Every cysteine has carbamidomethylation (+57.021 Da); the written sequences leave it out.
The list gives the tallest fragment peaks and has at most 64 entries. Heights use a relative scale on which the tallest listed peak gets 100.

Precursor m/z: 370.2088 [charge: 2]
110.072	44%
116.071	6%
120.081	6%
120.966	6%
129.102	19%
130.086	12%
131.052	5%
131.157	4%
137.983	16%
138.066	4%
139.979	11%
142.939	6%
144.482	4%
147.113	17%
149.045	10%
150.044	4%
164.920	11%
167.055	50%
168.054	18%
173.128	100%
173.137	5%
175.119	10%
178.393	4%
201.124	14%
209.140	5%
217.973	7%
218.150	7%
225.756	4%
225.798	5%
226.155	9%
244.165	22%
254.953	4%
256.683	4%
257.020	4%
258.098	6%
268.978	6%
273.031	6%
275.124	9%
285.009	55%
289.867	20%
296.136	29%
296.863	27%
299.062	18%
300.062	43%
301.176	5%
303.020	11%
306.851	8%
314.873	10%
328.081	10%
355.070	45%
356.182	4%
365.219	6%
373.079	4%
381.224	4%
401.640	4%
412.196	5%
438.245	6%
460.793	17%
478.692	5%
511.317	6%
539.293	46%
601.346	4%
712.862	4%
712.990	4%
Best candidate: SLTGHPK
Probability correct: 98%
Modified residues: none
Elemental formula: C32H54N10O10
Precursor mass error: +0.8 ppm
Intensity explained: 36%
Bonds covered: 5 of 6
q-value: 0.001
From protein: Fatty acid synthase subunit alpha (A0A0F7SEZ3)
Protein's organism: Phaffia rhodozyma
Neutral mass: 738.403 Da
Fragment matches: {"y1": 147.113, "y2": 244.165, "y3": 381.224, "y4": 438.245, "y5": 539.293, "b2": 201.124, "y1-H2O": 129.102, "y1-NH3": 130.086, "y2-H2O": 226.155, "a2": 173.128, "internal TGH": 296.136, "Imm-H": 110.072}

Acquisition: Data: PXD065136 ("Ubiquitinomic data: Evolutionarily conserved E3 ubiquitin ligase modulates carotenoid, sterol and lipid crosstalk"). The sample analysed here came from Phaffia rhodozyma. Recorded for this sample: strain: CBS 6938; material: cells; time: 12 h culture; extract: K-ε-GG ubiquitin remnant peptide enrichment. Peptides were generated by digestion with trypsin. Fragmentation by HCD; spectra measured on Q Exactive HF-X.